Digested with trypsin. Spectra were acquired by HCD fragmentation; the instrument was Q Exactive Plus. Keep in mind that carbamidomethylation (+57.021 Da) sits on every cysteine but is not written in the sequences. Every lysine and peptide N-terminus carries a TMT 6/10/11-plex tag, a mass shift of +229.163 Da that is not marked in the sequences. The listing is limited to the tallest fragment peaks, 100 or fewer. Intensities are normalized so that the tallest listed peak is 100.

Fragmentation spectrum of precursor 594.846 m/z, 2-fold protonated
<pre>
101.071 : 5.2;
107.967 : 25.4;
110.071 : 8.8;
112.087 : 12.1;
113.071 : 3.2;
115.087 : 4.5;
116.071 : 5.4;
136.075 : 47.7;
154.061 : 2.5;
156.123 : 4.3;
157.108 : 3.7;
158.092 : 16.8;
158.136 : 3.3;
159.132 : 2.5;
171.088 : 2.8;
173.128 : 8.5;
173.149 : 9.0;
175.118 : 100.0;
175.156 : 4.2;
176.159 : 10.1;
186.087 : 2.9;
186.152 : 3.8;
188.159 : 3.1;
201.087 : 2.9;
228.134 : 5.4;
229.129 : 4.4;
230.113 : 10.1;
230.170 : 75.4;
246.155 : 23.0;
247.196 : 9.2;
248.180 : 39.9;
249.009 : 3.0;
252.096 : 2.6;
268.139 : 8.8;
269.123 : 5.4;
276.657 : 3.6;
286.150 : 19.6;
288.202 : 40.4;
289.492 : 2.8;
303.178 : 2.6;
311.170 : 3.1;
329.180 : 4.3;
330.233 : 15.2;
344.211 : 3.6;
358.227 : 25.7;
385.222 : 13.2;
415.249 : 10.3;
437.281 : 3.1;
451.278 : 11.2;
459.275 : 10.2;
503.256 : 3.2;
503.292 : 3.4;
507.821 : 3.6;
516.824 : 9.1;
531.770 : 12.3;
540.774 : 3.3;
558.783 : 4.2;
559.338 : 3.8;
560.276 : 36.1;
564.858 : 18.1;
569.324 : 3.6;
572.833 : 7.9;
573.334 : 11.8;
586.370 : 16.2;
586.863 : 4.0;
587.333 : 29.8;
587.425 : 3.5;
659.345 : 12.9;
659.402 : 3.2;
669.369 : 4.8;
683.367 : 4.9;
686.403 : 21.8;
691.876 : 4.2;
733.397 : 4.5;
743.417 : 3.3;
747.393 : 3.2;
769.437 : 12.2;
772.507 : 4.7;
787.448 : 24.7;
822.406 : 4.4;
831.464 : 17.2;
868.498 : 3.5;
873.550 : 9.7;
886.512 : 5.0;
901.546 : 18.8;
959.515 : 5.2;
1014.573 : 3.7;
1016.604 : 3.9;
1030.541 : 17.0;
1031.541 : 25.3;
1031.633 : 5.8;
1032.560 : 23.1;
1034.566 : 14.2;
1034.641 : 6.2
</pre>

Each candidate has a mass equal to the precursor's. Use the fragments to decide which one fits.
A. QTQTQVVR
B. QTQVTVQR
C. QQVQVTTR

Option: B; peptide: QTQVTVQR. Matched b and y ions stand at 6 for A, 11 for B and 4 for C.

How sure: 0.99
Peaks accounted for: 101.071: Q immonium, 112.087: R-NH3 immonium, 157.108: y1-H2O, 158.092: y1-NH3, 175.118: y1, 230.170: tag ion, 286.150: y2-NH3, 303.178: y2, 311.170: internal-TQV-H2O, 329.180: internal-TQV, 330.233: a1, 358.227: b1, 385.222: y3-NH3, 459.275: b2, 503.292: y4, 559.338: a3, 569.324: b3-H2O, 587.333: b3, 669.369: b4-NH3, 686.403: b4, 769.437: b5-H2O, 787.448: b5, 831.464: y7, 868.498: b6-H2O, 886.512: b6, 1014.573: b7